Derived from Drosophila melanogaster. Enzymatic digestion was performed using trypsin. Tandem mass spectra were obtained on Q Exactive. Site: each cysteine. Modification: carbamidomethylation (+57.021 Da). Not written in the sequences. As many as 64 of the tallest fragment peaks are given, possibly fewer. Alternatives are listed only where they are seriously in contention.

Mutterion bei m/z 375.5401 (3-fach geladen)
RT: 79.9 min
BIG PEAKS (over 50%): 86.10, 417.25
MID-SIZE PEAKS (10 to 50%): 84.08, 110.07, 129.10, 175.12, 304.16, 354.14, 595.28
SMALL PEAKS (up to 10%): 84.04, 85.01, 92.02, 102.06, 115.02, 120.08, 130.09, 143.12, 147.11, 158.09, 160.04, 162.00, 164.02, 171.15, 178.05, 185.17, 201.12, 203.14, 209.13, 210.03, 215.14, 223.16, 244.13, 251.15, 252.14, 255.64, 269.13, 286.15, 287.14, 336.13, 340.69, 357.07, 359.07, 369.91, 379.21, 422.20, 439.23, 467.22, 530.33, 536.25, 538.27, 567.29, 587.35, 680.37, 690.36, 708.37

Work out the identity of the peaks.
{"175.12": "y1", "304.16": "y2", "417.25": "y3", "209.13": "y3++", "530.33": "y4", "587.35": "y5", "354.14": "b3", "467.22": "b4", "538.27": "b5", "595.28": "b6", "708.37": "b7", "158.09": "y1-NH3", "286.15": "y2-H2O", "287.14": "y2-NH3", "336.13": "b3-H2O", "690.36": "b7-H2O", "439.23": "a4", "567.29": "a6", "680.37": "a7", "223.16": "int(HL-CO)", "251.15": "int(HL)", "379.21": "int(HLAG)", "84.04": "imm(E-H2O)", "86.10": "imm(L/I)", "102.06": "imm(E)", "110.07": "imm(H)"}

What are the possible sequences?
SEHLAGLIER
Est. probability: 0.99

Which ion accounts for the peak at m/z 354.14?
The peak at m/z 354.14 is b3: the first 3 residues (SEH), charge 1+.

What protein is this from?
Eukaryotic translation initiation factor 3 subunit E (eIF3e, O77410), residues 409 to 418.

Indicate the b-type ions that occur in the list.
b3, b4, b5, b6 and b7.

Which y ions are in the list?
y1, y2, y3, y4 and y5.